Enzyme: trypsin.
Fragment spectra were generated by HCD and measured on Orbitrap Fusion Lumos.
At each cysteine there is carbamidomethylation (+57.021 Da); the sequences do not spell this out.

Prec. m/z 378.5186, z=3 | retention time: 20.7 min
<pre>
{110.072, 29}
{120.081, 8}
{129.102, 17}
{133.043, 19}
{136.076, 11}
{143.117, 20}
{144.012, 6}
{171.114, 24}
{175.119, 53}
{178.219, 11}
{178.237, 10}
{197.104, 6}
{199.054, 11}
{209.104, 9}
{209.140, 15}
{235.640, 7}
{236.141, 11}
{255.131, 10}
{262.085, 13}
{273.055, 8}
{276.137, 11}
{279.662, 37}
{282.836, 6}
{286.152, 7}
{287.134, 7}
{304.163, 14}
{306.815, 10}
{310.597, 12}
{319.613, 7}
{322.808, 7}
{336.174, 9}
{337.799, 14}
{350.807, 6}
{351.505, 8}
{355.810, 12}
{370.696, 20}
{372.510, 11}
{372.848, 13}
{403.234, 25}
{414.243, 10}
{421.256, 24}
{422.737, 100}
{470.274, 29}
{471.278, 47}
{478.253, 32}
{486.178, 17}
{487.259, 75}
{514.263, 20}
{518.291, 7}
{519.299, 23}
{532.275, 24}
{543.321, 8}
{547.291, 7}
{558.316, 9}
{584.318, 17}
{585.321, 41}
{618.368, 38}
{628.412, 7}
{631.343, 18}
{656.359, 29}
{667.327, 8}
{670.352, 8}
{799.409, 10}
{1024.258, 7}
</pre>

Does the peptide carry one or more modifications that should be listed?
No, nothing to report.

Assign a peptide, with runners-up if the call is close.
1. CEGRVEVER (0.99)

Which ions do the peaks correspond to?
a1 133.043; y1 175.119; a2 262.085; y2-18 286.152; y2-17 287.134; y2 304.163; y3 403.234; y7^2 422.737; y8-18^2 478.253; b4-17 486.178; y8^2 487.259; y4-18 514.263; y4 532.275; y5 631.343

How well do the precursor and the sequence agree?
We calculate m/z 378.5171, so the error is +3.9 ppm.

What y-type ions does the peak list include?
y1, y2, y3, y4, y5, y7 and y8.

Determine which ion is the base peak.
m/z 422.737, ion y7^2, the last 7 residues (GRVEVER), charge 2+.